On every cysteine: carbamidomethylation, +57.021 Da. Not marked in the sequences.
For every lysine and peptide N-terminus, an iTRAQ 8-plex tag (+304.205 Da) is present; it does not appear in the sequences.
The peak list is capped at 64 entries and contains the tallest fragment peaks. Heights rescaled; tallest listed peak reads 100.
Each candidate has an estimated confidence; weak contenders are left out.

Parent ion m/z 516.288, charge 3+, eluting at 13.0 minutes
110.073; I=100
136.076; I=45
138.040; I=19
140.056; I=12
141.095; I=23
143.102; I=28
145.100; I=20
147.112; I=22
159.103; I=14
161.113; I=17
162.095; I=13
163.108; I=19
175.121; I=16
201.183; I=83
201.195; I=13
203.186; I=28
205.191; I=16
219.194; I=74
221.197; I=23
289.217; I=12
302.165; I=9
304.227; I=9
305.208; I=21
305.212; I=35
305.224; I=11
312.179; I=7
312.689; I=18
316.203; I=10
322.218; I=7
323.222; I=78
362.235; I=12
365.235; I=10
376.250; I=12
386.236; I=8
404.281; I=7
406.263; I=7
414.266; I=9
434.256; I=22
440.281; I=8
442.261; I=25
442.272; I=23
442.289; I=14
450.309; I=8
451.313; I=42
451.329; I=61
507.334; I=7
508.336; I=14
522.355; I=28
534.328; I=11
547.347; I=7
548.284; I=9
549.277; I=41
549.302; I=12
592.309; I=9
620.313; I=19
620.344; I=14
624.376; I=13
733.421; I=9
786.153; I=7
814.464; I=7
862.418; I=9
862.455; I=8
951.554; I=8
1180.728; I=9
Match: EDAIEYAK
Conf.: 0.99
Elemental formula: C55[13C]14H111N15[15N]2O22 | Calculated mass: 1545.8500 Da | Share of listed intensity explained: 19% | Backbone bonds with an ion: 7 of 7 | Measured neutral mass: 1545.842 Da | Residues the ladder does not order: none
Assignments: 136.076: immonium Y; 305.212: whole tag; 406.263: a1; 434.256: b1; 451.313: y1; 522.355: y2; 549.277: b2; 620.313: b3; 814.464: y4; 862.455: b5

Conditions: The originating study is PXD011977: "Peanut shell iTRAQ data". This one is from Arachis hypogaea. Sample details: run type: fraction series; material: shell; extract: high-pH reversed-phase peptide fraction; itraq channels: mixed treatment conditions. The sample was digested using trypsin. Data were collected on TripleTOF 5600.